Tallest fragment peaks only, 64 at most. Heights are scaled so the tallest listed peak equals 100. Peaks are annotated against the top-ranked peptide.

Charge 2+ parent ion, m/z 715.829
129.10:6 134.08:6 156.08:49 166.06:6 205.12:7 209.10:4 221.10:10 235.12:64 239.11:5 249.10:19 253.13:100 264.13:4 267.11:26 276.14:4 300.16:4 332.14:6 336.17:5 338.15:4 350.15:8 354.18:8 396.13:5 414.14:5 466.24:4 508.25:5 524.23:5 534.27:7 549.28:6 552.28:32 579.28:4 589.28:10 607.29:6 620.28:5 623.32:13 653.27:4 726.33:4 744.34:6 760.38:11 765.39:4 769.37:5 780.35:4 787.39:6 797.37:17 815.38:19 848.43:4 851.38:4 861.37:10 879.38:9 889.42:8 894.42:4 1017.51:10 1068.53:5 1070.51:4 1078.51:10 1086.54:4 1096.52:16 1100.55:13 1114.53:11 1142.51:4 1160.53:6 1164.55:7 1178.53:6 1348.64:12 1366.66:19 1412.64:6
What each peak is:
- 253.13: y2+
- 235.12: y2-H2O+
- 156.08: y1+
- 552.28: y5+
- 267.11: b2+
- 815.38: b7-CH4SO+
- 249.10: b2-H2O+
- 623.32: y6+
- 1100.55: y10-CH4SO+
- 760.38: y7+
- 1114.53: b10-CH4SO+
- 1017.51: y9+
- 861.37: b7-H2O+
- 879.38: b7+
- 889.42: y8+
- 350.15: b3-CH4SO+
- 354.18: y3+
- 1164.55: y10+
- 534.27: y5-H2O+
- 1178.53: b10+
- 744.34: b6-CH4SO+
- 607.29: b5-CH4SO+
- 1160.53: b10-H2O+
- 414.14: b3+
- 524.23: b4-H2O+
- 396.13: b3-H2O+
- 239.11: a2+
- 336.17: y3-H2O+
- 653.27: b5-H2O+
- 276.14: internal M[Oxidation]K
- 338.15: internal EHA
- 466.24: internal KEHA
- 851.38: a7+
- 209.10: internal HA
- 300.16: internal PTT
Candidate: EHM[Oxidation]KEHAPTTPH (confidence 99%)
Elemental formula: C60H91N19O20S; Monoisotopic mass: 1429.6408 Da; Cleavages seen: 9 of 11; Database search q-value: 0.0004; Protein: Large ribosomal subunit protein bL9m (mrpl-9, Q95X39); Position in protein: 265-276; Species: Caenorhabditis elegans; Neutral mass: 1429.643 Da

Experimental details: The biological source of the sample is Caenorhabditis elegans. Sample details: strain: syp-4::ha(ie29); gfp::cosa-1(meIs8); genotype: HA-tagged SYP-4, GFP-tagged COSA-1; material: meiotic nuclei from germline; time: young adult (48 hours after L1); medium: peptone-enriched nematode growth medium with E. coli OP50; treatment: bait: anti-HA antibody (SYP-4::HA); extract: anti-HA immunoprecipitation, in-gel digestion. Proteolytic enzyme: chymotrypsin.